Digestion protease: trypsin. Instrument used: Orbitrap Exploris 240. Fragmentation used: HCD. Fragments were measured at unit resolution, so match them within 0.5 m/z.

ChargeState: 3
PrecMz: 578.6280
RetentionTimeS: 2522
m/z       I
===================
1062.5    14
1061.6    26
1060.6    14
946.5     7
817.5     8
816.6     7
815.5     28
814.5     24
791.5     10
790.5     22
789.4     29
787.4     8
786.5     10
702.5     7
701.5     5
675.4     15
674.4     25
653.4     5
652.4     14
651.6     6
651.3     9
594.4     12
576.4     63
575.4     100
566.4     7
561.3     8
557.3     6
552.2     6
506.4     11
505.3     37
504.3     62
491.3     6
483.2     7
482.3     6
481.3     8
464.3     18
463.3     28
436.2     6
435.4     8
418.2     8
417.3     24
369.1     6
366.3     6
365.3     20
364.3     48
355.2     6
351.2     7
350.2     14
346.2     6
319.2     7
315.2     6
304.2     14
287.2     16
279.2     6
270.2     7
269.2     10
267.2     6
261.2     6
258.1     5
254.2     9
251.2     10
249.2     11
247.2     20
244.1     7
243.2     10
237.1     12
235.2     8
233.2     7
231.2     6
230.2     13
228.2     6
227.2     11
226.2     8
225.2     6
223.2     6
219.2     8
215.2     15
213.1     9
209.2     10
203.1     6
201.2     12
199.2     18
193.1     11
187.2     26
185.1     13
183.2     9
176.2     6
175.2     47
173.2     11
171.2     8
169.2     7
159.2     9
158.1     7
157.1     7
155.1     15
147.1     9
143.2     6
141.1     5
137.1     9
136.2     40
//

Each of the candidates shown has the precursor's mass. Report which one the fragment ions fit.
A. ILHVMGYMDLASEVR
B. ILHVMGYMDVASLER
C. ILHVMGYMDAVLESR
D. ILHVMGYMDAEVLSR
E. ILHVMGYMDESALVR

Answer: B
Matching the b and y ions to the spectrum gives 12 for A, 15 for B, 12 for C, 11 for D and 11 for E.

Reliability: very high
Labelled peaks: immonium Y 136.2; y1-H2O 157.1; y1-NH3 158.1; y1 175.2; a2 199.2; b2-H2O or y3^2+ 209.2; b2 227.2; y2-NH3 287.2; y2 304.2; b3 364.3; y3 417.3; y3 isotope 418.2; b4 463.3; y4 504.3; y5-H2O 557.3; a5 566.4; y5 575.4; b5 594.4; y6 674.4; y6 isotope 675.4; y7 789.4; b7 814.5; b9 1060.6